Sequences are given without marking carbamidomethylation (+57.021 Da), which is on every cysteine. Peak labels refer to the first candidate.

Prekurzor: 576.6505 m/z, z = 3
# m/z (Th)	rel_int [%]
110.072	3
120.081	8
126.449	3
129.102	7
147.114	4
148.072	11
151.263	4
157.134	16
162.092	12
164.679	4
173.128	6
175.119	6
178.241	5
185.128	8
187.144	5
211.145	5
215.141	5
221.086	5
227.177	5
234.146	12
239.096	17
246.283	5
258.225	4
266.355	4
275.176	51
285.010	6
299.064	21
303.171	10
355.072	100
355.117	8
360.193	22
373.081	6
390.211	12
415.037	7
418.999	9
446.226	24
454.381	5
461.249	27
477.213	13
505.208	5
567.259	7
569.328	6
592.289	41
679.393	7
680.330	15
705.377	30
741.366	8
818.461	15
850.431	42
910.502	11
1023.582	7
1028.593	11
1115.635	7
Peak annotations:
mz,ion
157.134,a2
175.119,y1
185.128,b2
390.211,y3
461.249,y4
592.289,y5
679.393,y12(2+)
705.377,y6
818.461,y7
910.502,b9
1023.582,b10
1028.593,y9
1115.635,y10
Candidate: AIEGELSPLIIMATNR (prob. 99%)
Elemental formula: C75H130N20O24S | Theoretical neutral mass: 1726.9288 Da | Intensity explained: 28% | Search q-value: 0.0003 | Source protein: RuvB-like 2 (ruvb-2, Q9GZH2) | Residues: 311-326 | Species: Caenorhabditis elegans | Measured neutral mass: 1726.930 Da | Residues the ladder does not order: A1-I2, E3-G4, E5-L6, P8-L9, T14-N15

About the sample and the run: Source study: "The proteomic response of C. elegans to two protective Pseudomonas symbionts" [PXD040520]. The analysed material came from Caenorhabditis elegans. Sample conditions: material: whole body; genotype: wild type; treatment: Escherichia coli OP50 (control); time: 12 h post L4 (young adult); medium: peptone-free medium plates. Cleavage enzyme: trypsin. The peptide ions were fragmented by HCD; the mass spectrometer was Orbitrap Fusion Lumos.